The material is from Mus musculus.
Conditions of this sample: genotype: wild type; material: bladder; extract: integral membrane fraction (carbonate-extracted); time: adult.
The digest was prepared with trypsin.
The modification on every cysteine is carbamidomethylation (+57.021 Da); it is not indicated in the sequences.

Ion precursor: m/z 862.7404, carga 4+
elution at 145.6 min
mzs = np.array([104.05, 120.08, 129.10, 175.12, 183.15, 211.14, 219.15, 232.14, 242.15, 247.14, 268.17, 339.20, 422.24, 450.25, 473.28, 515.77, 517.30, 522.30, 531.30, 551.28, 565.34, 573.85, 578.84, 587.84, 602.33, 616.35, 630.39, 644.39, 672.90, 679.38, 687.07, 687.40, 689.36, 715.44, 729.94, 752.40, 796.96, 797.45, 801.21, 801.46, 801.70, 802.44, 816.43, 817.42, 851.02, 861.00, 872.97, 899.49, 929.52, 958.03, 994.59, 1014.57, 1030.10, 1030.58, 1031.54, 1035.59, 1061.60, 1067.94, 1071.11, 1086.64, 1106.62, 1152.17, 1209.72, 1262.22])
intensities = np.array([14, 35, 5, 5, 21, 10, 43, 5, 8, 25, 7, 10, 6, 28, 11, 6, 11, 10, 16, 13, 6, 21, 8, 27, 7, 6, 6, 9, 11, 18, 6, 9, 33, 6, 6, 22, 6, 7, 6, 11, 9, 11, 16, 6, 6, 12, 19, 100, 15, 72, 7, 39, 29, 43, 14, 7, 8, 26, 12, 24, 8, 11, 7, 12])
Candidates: not identified
Measured neutral mass: 3446.932 Da